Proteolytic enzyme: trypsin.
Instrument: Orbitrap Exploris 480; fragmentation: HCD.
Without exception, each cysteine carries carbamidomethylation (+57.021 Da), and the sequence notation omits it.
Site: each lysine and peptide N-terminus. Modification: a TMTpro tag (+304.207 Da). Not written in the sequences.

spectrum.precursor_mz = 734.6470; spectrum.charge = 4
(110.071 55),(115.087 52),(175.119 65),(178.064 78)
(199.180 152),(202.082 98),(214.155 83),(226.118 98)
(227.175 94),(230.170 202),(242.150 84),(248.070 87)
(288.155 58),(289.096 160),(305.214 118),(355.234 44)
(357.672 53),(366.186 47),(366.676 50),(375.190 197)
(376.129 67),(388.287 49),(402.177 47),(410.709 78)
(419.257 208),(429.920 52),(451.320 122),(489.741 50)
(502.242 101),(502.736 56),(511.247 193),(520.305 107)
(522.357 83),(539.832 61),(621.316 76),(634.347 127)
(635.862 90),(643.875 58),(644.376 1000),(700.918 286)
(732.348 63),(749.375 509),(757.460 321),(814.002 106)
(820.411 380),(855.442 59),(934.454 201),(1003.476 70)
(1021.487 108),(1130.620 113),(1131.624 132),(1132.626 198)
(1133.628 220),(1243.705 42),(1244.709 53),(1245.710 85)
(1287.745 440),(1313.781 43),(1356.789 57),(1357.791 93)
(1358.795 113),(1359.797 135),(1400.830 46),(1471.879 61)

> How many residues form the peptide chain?
20 residues.

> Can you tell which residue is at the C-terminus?
The residue is lysine (K).

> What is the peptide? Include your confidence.
NTNDANSCQIIIPQNQVNRK
P(correct): 99%

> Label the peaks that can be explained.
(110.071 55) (?),(115.087 52) (?),(175.119 65) (?),(178.064 78) (?)
(199.180 152) (internal II-CO),(202.082 98) (internal NS),(214.155 83) (internal QI-CO),(226.118 98) (internal PQ)
(227.175 94) (internal II),(230.170 202) (?),(242.150 84) (internal QI),(248.070 87) (internal SC)
(288.155 58) (?),(289.096 160) (internal CQ),(305.214 118) (cleaved tag),(355.234 44) (internal QII)
(357.672 53) (?),(366.186 47) (?),(366.676 50) (?),(375.190 197) (?)
(376.129 67) (internal SCQ),(388.287 49) (?),(402.177 47) (internal CQI),(410.709 78) (?)
(419.257 208) (b1),(429.920 52) (y8^3),(451.320 122) (y1),(489.741 50) (?)
(502.242 101) (?),(502.736 56) (?),(511.247 193) (?),(520.305 107) (b2)
(522.357 83) (?),(539.832 61) (?),(621.316 76) (?),(634.347 127) (b3)
(635.862 90) (y8-NH3^2),(643.875 58) (?),(644.376 1000) (y8^2),(700.918 286) (y9^2)
(732.348 63) (b4-NH3),(749.375 509) (b4),(757.460 321) (y10^2),(814.002 106) (y11^2)
(820.411 380) (b5),(855.442 59) (?),(934.454 201) (b6),(1003.476 70) (b7-H2O)
(1021.487 108) (b7),(1130.620 113) (?),(1131.624 132) (?),(1132.626 198) (?)
(1133.628 220) (?),(1243.705 42) (?),(1244.709 53) (?),(1245.710 85) (?)
(1287.745 440) (y8),(1313.781 43) (?),(1356.789 57) (?),(1357.791 93) (?)
(1358.795 113) (?),(1359.797 135) (?),(1400.830 46) (y9),(1471.879 61) (?)

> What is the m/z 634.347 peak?
The ion b3 gives the peak at m/z 634.347; it corresponds to the first 3 residues (NTN), charge 1+.

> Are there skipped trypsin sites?
Cleavage was missed after R19, for a total of 1.